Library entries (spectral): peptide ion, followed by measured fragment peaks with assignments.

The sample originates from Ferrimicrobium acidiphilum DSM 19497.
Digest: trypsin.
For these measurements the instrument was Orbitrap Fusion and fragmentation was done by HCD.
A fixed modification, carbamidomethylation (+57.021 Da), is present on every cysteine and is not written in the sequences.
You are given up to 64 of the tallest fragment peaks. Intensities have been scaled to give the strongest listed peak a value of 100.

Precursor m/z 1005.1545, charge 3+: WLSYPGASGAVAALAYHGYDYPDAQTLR
159.092 ... 5 [imm. W]
173.407 ... 1
200.143 ... 1
255.149 ... 3
272.176 ... 13 [a2]
283.144 ... 1
300.171 ... 11 [b2]
352.166 ... 1
369.192 ... 7 [b3-H2O]
370.187 ... 2
387.203 ... 8 [b3]
504.259 ... 3
505.253 ... 2
522.269 ... 3 [a4]
532.255 ... 5 [b4-H2O]
540.276 ... 2
550.266 ... 2 [b4]
588.346 ... 5 [y5]
611.311 ... 1
682.349 ... 1
718.333 ... 1 [y12++]
718.833 ... 1 [y12++ isotope]
795.432 ... 1
800.417 ... 3 [y7]
822.065 ... 10
866.472 ... 1
876.419 ... 5 [y25+++]
892.440 ... 1
962.954 ... 2 [y17++]
963.478 ... 9 [y8]
987.527 ... 1
993.799 ... 2
999.477 ... 4 [precursor-NH3+++]
1012.488 ... 1 [y18++]
1029.526 ... 1
1076.517 ... 3 [y20++]
1077.022 ... 5 [y20++ isotope]
1120.034 ... 6 [y21++]
1155.552 ... 2 [y22++]
1156.052 ... 3 [b22++]
1166.588 ... 2
1184.063 ... 5 [y23++]
1223.580 ... 2 [y10-H2O]
1232.588 ... 58 [y24++]
1233.090 ... 100 [y24++ isotope]
1241.562 ... 1 [y10]
1298.589 ... 6 [y11]
1314.115 ... 4 [y25++]
1314.620 ... 8 [y25++ isotope]
1349.127 ... 2 [y26-NH3++]
1357.635 ... 16 [y26++]
1358.134 ... 33 [y26++ isotope]
1414.189 ... 1 [y27++]
1414.680 ... 3 [y27++ isotope]
1415.161 ... 1
1435.641 ... 5 [y12]
1501.694 ... 3
1598.708 ... 4 [y13]
1669.739 ... 3 [y14]
1782.815 ... 2 [y15]
1853.855 ... 1 [y16]
1876.836 ... 1
1877.833 ... 1
1924.882 ... 2 [y17]
Assignment confidence: 0.99

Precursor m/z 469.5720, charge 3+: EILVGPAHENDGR
127.086 ... 2 [int GP-CO]
129.066 ... 2
155.081 ... 2 [int GP]
170.117 ... 1
185.165 ... 9 [int LV-CO]
186.123 ... 2
197.128 ... 7
213.159 ... 2 [int LV]
215.139 ... 27 [a2]
225.123 ... 2 [b2-H2O]
226.122 ... 1
232.140 ... 18 [y2]
243.134 ... 9 [b2]
310.212 ... 1
335.182 ... 2
338.207 ... 9 [b3-H2O]
356.218 ... 2 [b3]
363.177 ... 3 [int GPAH]
364.160 ... 14 [y6++]
399.678 ... 3 [y7++]
404.672 ... 1
409.280 ... 2
439.198 ... 1 [y8-H2O++]
448.204 ... 22 [y8++]
459.197 ... 2
461.209 ... 6 [y4]
467.711 ... 2 [y9-H2O++]
476.715 ... 100 [y9++]
492.219 ... 2
496.177 ... 1 [int HEND]
517.245 ... 1 [y10-H2O++]
526.249 ... 33 [y10++]
565.272 ... 1
582.791 ... 24 [y11++]
590.253 ... 12 [y5]
664.272 ... 2 [int PAHEND]
721.289 ... 7
727.310 ... 13 [y6]
798.347 ... 9 [y7]
820.357 ... 3
895.400 ... 3 [y8]
933.438 ... 2
952.419 ... 9 [y9]
Assignment confidence: 0.99

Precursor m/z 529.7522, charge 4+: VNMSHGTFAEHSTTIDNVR
157.542 ... 6
170.092 ... 6
173.388 ... 30
173.406 ... 13
182.188 ... 6
214.118 ... 16 [b2]
216.089 ... 8
268.859 ... 7
330.316 ... 8
388.229 ... 14 [y3]
503.260 ... 35 [y4]
517.275 ... 14
522.272 ... 11
523.277 ... 13
524.270 ... 21
557.256 ... 10
562.274 ... 15 [y15+++]
562.608 ... 18 [y15+++ isotope]
585.283 ... 9
591.287 ... 14 [y16+++]
617.342 ... 9
628.966 ... 14
634.382 ... 11
634.968 ... 27 [y17+++]
635.297 ... 39 [y17+++ isotope]
638.636 ... 10
661.297 ... 15
661.969 ... 23
666.972 ... 10
667.310 ... 56
672.981 ... 67 [y18+++]
673.317 ... 100 [y18+++ isotope]
680.322 ... 9
700.310 ... 10 [b13++]
717.393 ... 25 [y6]
733.318 ... 14
735.425 ... 13
742.322 ... 16 [b14-NH3++]
765.359 ... 11
774.378 ... 33 [y14++]
818.447 ... 26 [y7]
842.914 ... 15 [y15++]
876.420 ... 12
886.418 ... 16 [y16++]
905.465 ... 29 [y8]
Assignment confidence: 0.99

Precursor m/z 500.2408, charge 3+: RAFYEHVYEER
129.102 ... 20
130.086 ... 13
136.075 ... 6 [imm. Y]
147.112 ... 16
173.383 ... 11
175.118 ... 11 [y1]
218.150 ... 42
304.162 ... 22 [y2]
329.185 ... 4
347.193 ... 4
363.199 ... 4
375.215 ... 5 [b3]
388.695 ... 9
391.712 ... 22
402.693 ... 100 [b6++]
412.713 ... 7
416.702 ... 15 [y6++]
426.710 ... 19
433.205 ... 9 [y3]
435.224 ... 9
438.230 ... 7
446.263 ... 6
452.226 ... 16 [b7++]
476.761 ... 17
490.739 ... 31
493.589 ... 7
493.919 ... 16
494.247 ... 25
494.574 ... 17
512.261 ... 4
517.299 ... 18
517.749 ... 4
526.258 ... 52
533.757 ... 5 [b8++]
534.262 ... 7
538.276 ... 11 [b4]
545.249 ... 31
549.302 ... 7
561.796 ... 7
565.282 ... 4
575.793 ... 25
596.268 ... 99 [y4]
602.268 ... 14
626.320 ... 4
627.338 ... 5
628.332 ... 11
631.801 ... 10
639.324 ... 9 [a5]
640.314 ... 59
645.358 ... 27
662.810 ... 4
667.321 ... 92 [b5]
670.857 ... 6
671.348 ... 4
671.816 ... 5
672.310 ... 5
675.830 ... 12
687.360 ... 17
695.337 ... 61 [y5]
715.353 ... 53
782.414 ... 7
804.379 ... 27 [b6]
832.397 ... 9 [y6]
852.412 ... 16
Assignment confidence: 0.99